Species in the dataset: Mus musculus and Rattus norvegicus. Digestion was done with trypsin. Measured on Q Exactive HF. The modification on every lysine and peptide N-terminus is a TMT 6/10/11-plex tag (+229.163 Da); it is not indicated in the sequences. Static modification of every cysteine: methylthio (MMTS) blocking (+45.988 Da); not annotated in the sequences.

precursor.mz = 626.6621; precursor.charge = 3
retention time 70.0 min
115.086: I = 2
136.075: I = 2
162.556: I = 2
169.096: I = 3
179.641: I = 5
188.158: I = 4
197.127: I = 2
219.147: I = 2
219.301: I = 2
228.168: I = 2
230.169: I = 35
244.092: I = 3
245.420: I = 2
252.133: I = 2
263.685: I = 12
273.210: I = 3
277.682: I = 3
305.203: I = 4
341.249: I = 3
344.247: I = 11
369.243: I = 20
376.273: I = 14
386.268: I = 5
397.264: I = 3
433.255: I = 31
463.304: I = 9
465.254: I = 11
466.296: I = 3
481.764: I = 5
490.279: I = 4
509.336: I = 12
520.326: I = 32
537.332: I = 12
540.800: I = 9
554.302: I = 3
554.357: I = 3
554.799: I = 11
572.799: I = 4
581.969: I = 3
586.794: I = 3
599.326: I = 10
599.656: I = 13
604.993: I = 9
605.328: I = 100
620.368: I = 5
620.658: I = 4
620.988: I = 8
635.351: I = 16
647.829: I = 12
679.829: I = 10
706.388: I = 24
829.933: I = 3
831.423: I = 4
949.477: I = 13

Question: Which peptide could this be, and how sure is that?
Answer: RPAM(ox)LDNEADGSK
Conf.: secure
Next best: n/a

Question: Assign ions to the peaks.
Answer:
  376.273 y1+
  463.304 y2+
  520.326 y3+
  635.351 y4+
  706.388 y5+
  949.477 y7+
  386.268 b1+
  554.357 b3+
  277.682 b3++
  465.254 b6++
  586.794 b8++
  679.829 b10++
  466.296 b2-NH3+
  537.332 b3-NH3+
  605.328 p-CH4SO+++
  620.658 p-H2O+++
  620.988 p-NH3+++
  244.092 int ADG
  230.169 intact tag

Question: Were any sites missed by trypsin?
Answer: No.

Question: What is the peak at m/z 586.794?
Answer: The ion at m/z 586.794 is b8++, corresponding to the first 8 residues (RPAMLDNE), charge 2+.

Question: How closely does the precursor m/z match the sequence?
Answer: m/z (calc) = 626.6646; error = -3.9 ppm.